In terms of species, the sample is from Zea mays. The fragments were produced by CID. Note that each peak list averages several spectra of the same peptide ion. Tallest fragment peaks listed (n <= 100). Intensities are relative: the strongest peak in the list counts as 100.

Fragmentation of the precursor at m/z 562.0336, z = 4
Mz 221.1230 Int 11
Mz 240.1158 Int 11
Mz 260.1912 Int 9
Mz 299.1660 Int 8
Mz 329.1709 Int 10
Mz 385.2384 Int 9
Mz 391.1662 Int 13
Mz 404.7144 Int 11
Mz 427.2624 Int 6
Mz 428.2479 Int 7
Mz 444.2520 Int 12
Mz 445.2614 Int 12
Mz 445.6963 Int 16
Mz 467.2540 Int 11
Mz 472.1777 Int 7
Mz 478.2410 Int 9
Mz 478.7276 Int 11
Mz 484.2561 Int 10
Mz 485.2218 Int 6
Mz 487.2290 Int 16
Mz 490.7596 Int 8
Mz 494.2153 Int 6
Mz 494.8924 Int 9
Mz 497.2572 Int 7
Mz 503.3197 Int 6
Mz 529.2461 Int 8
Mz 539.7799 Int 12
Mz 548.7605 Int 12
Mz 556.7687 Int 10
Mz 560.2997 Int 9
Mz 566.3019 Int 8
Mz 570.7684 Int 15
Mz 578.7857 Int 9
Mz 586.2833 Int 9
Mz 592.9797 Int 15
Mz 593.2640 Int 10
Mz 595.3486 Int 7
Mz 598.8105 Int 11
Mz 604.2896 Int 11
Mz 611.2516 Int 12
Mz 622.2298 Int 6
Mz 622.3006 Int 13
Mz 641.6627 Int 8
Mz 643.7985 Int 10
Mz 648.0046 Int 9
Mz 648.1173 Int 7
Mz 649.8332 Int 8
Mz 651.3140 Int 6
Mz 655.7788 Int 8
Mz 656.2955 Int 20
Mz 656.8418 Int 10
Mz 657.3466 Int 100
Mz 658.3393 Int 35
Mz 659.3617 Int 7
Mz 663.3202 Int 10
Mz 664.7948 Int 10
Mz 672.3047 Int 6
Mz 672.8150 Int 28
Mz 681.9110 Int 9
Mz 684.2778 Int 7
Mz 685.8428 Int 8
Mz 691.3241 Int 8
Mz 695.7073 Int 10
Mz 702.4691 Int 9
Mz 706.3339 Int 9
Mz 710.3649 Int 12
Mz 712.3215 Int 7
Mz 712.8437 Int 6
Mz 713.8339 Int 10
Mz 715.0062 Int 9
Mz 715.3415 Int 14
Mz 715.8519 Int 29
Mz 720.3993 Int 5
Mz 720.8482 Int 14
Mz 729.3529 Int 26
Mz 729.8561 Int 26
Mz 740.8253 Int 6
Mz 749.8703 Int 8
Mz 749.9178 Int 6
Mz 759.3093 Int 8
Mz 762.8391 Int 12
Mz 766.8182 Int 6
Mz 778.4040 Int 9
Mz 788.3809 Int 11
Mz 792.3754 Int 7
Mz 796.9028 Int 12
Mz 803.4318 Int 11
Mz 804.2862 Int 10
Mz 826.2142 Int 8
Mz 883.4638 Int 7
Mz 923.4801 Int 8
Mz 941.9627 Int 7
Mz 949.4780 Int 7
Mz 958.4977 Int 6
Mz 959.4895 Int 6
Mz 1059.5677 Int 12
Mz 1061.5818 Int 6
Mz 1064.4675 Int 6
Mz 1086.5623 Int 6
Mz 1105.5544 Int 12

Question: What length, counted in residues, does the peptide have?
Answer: Number of residues: 19.

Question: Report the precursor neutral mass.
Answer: 2244.105 Da, where the mass equals 4 times (m/z − 1.00728).

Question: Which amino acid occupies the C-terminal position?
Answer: That is lysine (K).

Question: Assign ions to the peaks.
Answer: 260.1912 y_2 +LK, 445.2614 y_4 +QG, 560.2997 y_5 +D, 657.3466 y_6 +P, 329.1709 y_6^2+, 788.3809 y_7 +M, 958.4977 y_9 +GL, 1105.5544 y_10 +F, 656.2955 b_5, 445.6963 b_7^2+ +PH, 570.7684 b_9^2+ +IH, 672.8150 b_11^2+ +FG, 729.3529 b_12^2+ +L, 427.2624 y_4-H2O, 428.2479 y_4-NH3, 883.4638 y_8-H2O, 720.8482 b_12-NH3^2+, 299.1660 int(QGL), 472.1777 int(MPDQ), 658.3393 y_6 isotope, 729.8561 b_12^2+ isotope, 959.4895 y_9 isotope

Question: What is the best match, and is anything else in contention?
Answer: NWAHFPHIHFGLMPDQGLK, 0.99

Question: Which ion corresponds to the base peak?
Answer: The peak at m/z 657.3466 is assigned to y_6, which represents the last 6 residues (PDQGLK), charge 1+.

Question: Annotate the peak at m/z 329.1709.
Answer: It is y_6^2+ at m/z 329.1709: the last 6 residues (PDQGLK), charge 2+.